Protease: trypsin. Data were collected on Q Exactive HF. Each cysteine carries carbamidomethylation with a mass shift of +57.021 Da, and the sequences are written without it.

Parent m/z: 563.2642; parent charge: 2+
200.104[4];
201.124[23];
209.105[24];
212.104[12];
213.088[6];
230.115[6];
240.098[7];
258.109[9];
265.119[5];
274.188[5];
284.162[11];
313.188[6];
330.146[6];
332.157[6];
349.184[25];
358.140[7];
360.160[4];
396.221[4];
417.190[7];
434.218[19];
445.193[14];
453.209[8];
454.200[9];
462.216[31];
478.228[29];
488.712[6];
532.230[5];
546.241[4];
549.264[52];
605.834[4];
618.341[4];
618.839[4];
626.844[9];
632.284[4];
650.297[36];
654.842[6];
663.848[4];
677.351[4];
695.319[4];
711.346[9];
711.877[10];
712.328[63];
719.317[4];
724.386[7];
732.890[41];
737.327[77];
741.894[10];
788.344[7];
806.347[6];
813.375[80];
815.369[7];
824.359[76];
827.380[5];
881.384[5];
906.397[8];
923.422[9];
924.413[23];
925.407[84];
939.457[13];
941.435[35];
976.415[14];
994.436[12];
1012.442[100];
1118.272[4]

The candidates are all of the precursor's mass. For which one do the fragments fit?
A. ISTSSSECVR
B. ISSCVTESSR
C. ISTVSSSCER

Chosen: A (ISTSSSECVR). In terms of matched b and y ions, the counts are 8 for A, 5 for B and 4 for C.

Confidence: 99%
Assignments:
  274.19 y2
  434.22 y3
  650.30 y5
  737.33 y6
  824.36 y7
  925.41 y8
  1012.44 y9
  201.12 b2
  417.19 y3-NH3
  546.24 y4-NH3
  632.28 y5-H2O
  719.32 y6-H2O
  360.16 y6-H2O²⁺
  806.35 y7-H2O
  454.20 y8-H2O²⁺
  994.44 y9-H2O
  284.16 b3-H2O
Probably mixed in: LAQTYAESSR (2+, m/z 563.28): b3 313.19, y3 349.18, y4 478.23, y5 549.26, y6 712.33, y7 813.38, y8 941.44